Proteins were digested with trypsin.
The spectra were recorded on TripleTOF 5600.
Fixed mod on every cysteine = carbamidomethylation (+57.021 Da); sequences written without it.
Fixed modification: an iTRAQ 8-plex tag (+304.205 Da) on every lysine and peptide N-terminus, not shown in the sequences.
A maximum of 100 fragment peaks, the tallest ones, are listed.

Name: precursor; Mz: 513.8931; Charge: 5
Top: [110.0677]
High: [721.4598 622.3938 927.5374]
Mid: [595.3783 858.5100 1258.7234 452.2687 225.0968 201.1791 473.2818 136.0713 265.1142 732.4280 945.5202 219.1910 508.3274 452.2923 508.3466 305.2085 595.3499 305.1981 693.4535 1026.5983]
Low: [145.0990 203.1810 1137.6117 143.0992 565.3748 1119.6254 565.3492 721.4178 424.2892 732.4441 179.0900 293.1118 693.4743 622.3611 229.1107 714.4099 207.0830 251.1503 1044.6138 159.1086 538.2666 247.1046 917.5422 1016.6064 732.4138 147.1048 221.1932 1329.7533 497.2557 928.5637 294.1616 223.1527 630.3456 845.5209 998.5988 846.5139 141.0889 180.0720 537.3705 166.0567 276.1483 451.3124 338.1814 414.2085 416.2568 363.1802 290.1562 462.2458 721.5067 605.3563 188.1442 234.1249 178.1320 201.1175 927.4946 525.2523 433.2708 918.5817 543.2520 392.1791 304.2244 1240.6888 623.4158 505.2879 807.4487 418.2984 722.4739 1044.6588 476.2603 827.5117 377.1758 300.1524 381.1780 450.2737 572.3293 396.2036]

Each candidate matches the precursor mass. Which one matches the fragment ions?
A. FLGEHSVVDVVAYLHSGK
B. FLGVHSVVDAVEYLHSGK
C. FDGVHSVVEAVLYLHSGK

Candidate B, FLGVHSVVDAVEYLHSGK. Looking at matched b and y ions, we get 7 for A, 14 for B and 5 for C.

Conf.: very strong
Marked peaks: 424.29 [a1], 451.31 [y1], 452.29 [b1], 473.28 [b6^2], 508.35 [y2], 537.37 [a2], 565.37 [b2], 595.38 [y3], 622.39 [b3], 714.41 [y4-H2O], 721.46 [b4], 732.43 [y4], 827.51 [y5-H2O], 845.52 [y5], 858.51 [b5], 927.54 [b6-H2O], 1026.60 [b7-H2O], 1044.61 [b7], 1119.63 [y7-H2O], 1137.61 [y7], 1240.69 [b9-H2O], 1258.72 [b9], 1329.75 [b10]